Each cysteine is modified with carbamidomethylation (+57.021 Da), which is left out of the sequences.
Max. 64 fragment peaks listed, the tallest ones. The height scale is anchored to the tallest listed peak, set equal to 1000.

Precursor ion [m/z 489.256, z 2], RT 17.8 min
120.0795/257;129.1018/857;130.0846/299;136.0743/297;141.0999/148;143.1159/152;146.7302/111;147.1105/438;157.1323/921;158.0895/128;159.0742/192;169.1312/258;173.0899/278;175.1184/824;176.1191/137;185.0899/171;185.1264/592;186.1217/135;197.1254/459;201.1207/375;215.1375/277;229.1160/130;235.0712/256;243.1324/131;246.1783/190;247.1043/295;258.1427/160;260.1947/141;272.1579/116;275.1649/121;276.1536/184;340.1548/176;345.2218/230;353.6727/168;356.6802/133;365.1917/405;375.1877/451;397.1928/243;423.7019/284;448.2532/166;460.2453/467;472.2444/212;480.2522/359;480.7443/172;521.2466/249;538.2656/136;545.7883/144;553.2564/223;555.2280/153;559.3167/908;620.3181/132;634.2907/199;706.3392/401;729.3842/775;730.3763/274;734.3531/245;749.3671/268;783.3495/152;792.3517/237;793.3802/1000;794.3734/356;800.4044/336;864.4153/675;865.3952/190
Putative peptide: IASM(ox)VDAVR
Est. probability: 99%
Alternative assignments: -
Modified residues: oxidation on M4 | Elemental formula: C40H72N12O14S | Share of listed intensity explained: 41% | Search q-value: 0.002 | Protein: E3 ubiquitin-protein ligase etc-1 (etc-1, O17736) | Precursor neutral mass: 976.497 Da | Residues whose order the peaks leave open: A7-V8
Identified fragments: [(793.3802, "y7"), (157.1323, "a2"), (559.3167, "y5"), (175.1184, "y1"), (729.3842, "y7-64"), (864.4153, "y8"), (185.1264, "b2"), (460.2453, "y4"), (365.1917, "y7-64^2"), (480.2522, "parent-18^2"), (423.7019, "y8-18^2"), (397.1928, "y7^2"), (345.2218, "y3"), (480.7443, "parent-17^2"), (158.0895, "y1-17"), (272.1579, "b3")]

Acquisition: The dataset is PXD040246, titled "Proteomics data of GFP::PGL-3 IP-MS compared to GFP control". The sample originates from Caenorhabditis elegans. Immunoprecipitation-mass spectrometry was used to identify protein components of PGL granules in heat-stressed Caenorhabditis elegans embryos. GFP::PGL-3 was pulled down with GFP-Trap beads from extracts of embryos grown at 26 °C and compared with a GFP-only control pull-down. Sample details: material: embryos; treatment: heat stress (26 °C); extract: GFP-Trap immunoprecipitation. Protease for the digest: trypsin. Mass spectrometer: Orbitrap Exploris 480. Fragmentation method: HCD.